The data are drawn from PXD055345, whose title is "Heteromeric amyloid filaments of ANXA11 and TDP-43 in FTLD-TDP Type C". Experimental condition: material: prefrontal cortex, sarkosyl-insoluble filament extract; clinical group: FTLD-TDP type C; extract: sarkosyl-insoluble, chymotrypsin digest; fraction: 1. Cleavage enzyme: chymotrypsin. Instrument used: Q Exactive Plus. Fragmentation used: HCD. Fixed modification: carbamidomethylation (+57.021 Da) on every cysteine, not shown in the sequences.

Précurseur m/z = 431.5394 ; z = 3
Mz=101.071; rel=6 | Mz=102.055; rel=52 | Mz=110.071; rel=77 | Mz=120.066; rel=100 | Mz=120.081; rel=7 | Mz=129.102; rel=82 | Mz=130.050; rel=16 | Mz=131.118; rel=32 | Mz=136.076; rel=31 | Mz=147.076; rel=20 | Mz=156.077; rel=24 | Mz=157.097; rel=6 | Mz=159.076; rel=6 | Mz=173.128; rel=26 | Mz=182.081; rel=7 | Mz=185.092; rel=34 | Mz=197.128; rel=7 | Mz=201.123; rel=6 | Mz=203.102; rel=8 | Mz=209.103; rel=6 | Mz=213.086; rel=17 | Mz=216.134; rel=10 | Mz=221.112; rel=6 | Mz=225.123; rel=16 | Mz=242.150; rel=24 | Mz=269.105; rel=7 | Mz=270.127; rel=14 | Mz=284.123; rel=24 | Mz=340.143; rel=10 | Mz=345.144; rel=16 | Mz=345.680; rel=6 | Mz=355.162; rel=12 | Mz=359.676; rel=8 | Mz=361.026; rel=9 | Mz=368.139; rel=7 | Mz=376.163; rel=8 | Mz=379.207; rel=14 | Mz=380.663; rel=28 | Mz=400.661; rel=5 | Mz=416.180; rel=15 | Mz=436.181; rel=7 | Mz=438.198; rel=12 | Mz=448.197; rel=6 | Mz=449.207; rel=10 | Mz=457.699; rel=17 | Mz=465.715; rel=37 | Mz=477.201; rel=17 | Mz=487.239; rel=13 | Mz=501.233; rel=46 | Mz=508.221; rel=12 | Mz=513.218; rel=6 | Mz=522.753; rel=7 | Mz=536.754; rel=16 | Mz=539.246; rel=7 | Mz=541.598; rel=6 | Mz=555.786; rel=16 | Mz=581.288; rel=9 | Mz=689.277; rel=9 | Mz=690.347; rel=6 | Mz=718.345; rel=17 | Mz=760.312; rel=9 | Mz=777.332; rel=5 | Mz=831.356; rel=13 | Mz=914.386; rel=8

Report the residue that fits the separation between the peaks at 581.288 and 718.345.
Measured gap 137.057 versus residue mass 137.059: a match to histidine (H).

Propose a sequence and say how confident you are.
LQHMAHPDAATT (0.99)

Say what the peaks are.
120.07 [y1] | 110.07 [imm. H] | 102.06 [y1-18] | 501.23 [b9^2] | 465.72 [b8^2] | 185.09 [PD-28 internal] | 242.15 [b2] | 284.12 [PDA internal] | 477.20 [HMAH internal] | 457.70 [y9^2] | 213.09 [PD internal] | 718.35 [b6] | 225.12 [b2-17] | 536.75 [b10^2] | 379.21 [b3] | 355.16 [PDAA internal] | 340.14 [HMA internal] | 581.29 [b5] | 203.10 [y2-18] | 359.68 [b6^2] | 269.11 [HM internal] | 690.35 [a6] | 209.10 [AH internal] | 221.11 [y2] | 101.07 [imm. Q]

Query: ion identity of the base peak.
The peak at m/z 120.066 is y1: the last residue (T), charge 1+.

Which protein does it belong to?
Ankyrin-2 (ANK2, Q01484), residues 517 to 528.